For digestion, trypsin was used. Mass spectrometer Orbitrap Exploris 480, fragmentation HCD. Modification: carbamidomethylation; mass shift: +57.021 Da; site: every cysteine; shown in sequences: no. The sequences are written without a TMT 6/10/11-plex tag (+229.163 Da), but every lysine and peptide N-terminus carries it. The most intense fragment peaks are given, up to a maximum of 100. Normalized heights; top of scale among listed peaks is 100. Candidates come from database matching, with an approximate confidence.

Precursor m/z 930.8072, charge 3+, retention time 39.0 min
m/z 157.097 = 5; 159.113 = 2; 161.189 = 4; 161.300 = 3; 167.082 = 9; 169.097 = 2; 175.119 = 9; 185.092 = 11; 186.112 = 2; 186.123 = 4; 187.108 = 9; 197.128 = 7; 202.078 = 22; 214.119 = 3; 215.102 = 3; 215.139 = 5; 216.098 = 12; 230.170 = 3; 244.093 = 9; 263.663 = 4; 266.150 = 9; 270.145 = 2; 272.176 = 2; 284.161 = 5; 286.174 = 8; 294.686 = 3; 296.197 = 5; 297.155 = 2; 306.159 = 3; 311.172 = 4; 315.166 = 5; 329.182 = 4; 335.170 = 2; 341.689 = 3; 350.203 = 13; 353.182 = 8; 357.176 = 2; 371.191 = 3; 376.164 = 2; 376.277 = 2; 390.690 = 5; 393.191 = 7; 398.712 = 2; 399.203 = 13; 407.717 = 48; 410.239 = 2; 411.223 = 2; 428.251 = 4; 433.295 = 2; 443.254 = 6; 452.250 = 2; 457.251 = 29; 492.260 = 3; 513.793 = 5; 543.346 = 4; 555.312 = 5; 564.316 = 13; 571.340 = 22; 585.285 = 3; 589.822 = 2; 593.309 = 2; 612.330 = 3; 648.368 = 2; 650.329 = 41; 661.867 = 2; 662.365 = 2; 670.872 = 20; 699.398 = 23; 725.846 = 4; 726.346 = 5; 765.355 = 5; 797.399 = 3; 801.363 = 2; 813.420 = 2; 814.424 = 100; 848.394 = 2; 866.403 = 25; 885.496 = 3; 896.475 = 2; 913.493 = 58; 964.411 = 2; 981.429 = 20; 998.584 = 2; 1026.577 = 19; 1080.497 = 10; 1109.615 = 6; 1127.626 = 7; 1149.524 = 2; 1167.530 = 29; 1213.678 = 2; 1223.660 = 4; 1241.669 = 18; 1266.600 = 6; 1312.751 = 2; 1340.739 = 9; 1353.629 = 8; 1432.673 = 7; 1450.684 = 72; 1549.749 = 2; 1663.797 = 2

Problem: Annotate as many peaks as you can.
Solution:
175.119,y1+
306.159,y2+
393.191,y3+
492.260,y4+
593.309,y5+
297.155,y5++
650.329,y6+
765.355,y7+
866.403,y8+
981.429,y9+
1080.497,y10+
1167.530,y11+
1266.600,y12+
1353.629,y13+
1450.684,y14+
725.846,y14++
1549.749,y15+
1663.797,y16+
571.340,b4+
699.398,b5+
814.424,b6+
913.493,b7+
1026.577,b8+
1127.626,b9+
1241.669,b10+
1340.739,b11+
376.164,y3-NH3+
848.394,y8-H2O+
964.411,y9-NH3+
1149.524,y11-H2O+
1432.673,y14-H2O+
797.399,b6-NH3+
896.475,b7-NH3+
1109.615,b9-H2O+
1223.660,b10-H2O+
543.346,a4+
885.496,a7+
998.584,a8+
1213.678,a10+
157.097,internal-PS-CO
159.113,internal-SV-CO
167.082,internal-PS-H2O
169.097,internal-SV-H2O
185.092,internal-PS
186.123,internal-NV-CO
187.108,internal-SV
197.128,internal-VP
214.119,internal-NV
215.102,internal-DV
215.139,internal-LT
216.098,internal-TN
244.093,internal-QD
266.150,internal-VPS-H2O
284.161,internal-VPS
286.174,internal-VSV
311.172,internal-NVP
315.166,internal-TNV
329.182,internal-LTN
357.176,internal-LQD
371.191,internal-PSVS
428.251,internal-VLTN
585.285,internal-PSVSVD
230.170,tag ion
726.346,y14++ 13C

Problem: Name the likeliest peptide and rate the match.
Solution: GGNLQDVLTNVPSVSVDTDGTVSMR
How sure: confident, 99%

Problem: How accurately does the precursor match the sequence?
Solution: Since the calculated m/z is 930.8096, the error works out to -2.5 ppm.

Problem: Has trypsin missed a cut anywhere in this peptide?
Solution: No missed sites.

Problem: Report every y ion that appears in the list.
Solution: y1, y2, y3, y4, y5, y6, y7, y8, y9, y10, y11, y12, y13, y14, y15 and y16.